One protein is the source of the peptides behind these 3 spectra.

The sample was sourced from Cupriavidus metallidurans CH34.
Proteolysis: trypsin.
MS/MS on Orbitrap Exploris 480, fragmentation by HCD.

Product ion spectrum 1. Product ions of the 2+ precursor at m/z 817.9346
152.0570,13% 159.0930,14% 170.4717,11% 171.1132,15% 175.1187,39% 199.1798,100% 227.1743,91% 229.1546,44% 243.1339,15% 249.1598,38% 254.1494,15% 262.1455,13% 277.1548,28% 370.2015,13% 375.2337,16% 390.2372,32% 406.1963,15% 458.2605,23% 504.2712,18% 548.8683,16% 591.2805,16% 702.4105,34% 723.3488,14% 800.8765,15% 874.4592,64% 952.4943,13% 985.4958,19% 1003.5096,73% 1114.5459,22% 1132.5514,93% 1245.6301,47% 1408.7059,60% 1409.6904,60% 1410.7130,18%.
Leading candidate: IIYLEEGDVVEISR - 0.99
Fragment ions: 175.12 is y1+ | 199.18 is a2+ | 227.17 is b2+ | 243.13 is internal-LE | 249.16 is internal-IY-CO | 277.15 is internal-IY | 375.23 is y3+ | 390.24 is b3+ | 406.20 is internal-YLE | 504.27 is y4+ | 702.41 is y6+ | 874.46 is y8+ | 985.50 is y9-H2O+ | 1003.51 is y9+ | 1114.55 is y10-H2O+ | 1132.55 is y10+ | 1245.63 is y11+ | 1408.71 is y12+

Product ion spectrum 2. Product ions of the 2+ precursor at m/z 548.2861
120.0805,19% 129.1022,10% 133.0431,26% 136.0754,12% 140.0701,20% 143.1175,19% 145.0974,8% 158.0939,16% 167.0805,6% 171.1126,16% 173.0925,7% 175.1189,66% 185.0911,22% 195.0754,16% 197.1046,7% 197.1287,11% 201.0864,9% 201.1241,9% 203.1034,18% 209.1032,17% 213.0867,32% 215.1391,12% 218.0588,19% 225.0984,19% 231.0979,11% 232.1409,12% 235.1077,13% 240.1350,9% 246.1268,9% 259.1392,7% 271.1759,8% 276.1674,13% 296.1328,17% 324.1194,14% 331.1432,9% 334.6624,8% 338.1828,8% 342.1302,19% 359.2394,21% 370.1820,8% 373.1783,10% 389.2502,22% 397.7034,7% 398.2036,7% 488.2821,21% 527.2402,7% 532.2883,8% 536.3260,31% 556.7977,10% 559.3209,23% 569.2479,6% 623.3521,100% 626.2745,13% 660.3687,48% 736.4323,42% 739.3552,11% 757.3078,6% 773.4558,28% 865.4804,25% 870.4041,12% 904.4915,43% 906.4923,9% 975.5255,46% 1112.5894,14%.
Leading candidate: ETELSFLTR - 0.99
Fragment ions: 120.08 is immonium F | 158.09 is y1-NH3+ | 175.12 is y1+ | 203.10 is a2+ | 213.09 is b2-H2O+ | 231.10 is b2+ | 259.14 is y2-NH3+ | 276.17 is y2+ | 342.13 is b3-H2O+ | 389.25 is y3+ | 536.33 is y4+ | 623.35 is y5+ | 736.43 is y6+ | 865.48 is y7+
Likely also present: LGC[Carbamidomethyl]LSHAMLTAEAIR (3+, m/z 548.29): 171.11 is b2+ | 331.14 is b3+ | 359.24 is y3+ | 488.28 is y4+ | 559.32 is y5+ | 660.37 is y6+ | 739.36 is b7+ | 773.46 is y7+ | 904.49 is y8+ | 975.53 is y9+ | 1112.59 is y10+

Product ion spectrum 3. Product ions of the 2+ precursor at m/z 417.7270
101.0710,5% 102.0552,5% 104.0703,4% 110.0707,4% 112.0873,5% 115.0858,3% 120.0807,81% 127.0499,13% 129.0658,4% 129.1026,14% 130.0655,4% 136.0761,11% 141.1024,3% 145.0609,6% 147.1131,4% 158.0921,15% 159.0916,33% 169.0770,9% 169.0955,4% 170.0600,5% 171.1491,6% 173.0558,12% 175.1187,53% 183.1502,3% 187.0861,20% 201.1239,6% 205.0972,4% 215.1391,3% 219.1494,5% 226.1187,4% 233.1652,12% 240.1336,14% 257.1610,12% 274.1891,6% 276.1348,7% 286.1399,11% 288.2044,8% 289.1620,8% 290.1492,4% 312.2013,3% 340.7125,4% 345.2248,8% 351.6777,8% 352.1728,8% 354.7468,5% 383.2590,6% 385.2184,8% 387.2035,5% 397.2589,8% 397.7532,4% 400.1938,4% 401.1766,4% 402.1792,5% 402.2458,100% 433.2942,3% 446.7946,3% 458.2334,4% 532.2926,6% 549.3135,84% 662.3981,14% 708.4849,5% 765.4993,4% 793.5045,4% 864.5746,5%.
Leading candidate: GDLFGAVR - 0.99
Fragment ions: 101.07 is internal-GA-CO | 112.09 is immonium R-NH3 | 120.08 is immonium F | 129.07 is internal-GA | 145.06 is a2+ | 158.09 is y1-NH3+ | 173.06 is b2+ | 175.12 is y1+ | 205.10 is internal-FG | 257.16 is y2-NH3+ | 274.19 is y2+ | 276.13 is internal-FGA | 286.14 is b3+ | 345.22 is y3+ | 385.22 is y4-NH3+ | 402.25 is y4+ | 532.29 is y5-NH3+ | 549.31 is y5+ | 662.40 is y6+

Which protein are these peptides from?
Glutamine--fructose-6-phosphate aminotransferase [isomerizing] (glmS, Q1LS03).

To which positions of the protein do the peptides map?
GDLFGAVR (145-152), IIYLEEGDVVEISR (209-222), ETELSFLTR (387-395).

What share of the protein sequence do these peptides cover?
covered=31; length=612 residues; coverage=5%